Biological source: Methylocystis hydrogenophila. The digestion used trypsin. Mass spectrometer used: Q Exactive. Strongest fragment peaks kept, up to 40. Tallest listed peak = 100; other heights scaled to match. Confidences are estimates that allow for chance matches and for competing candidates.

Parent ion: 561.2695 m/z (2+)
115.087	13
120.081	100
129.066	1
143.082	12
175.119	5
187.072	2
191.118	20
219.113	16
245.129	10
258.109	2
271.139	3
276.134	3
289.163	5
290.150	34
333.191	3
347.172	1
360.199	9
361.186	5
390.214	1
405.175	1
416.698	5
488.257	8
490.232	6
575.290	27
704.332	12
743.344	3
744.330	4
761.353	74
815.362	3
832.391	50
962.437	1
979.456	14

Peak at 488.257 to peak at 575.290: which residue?
Observed 87.033, residue mass 87.032, matched to serine (S).

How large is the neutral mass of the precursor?
Neutral mass = 2 × (m/z − 1.00728) = 1120.524 Da.

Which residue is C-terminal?
R = arginine.

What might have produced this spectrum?
1. AAFAGESQANR, probability 99%

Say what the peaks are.
a2 115.087; F immonium 120.081; int. AG 129.066; b2 143.082; y1 175.119; int. GE 187.072; int. AF-CO 191.118; int. AF 219.113; int. AGE 258.109; int. FAG 276.134; y2 289.163; b3 290.150; a4 333.191; int. AFAG 347.172; y3 360.199; b4 361.186; int. FAGE 405.175; y8++ 416.698; y4 488.257; y9++ 490.232; y5 575.290; y6 704.332; y7-H2O 743.344; b8-H2O 744.330; y7 761.353; b9-H2O 815.362; y8 832.391; y9-NH3 962.437; y9 979.456

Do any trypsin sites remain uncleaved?
None.

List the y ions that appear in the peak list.
y1, y2, y3, y4, y5, y6, y7, y8 and y9.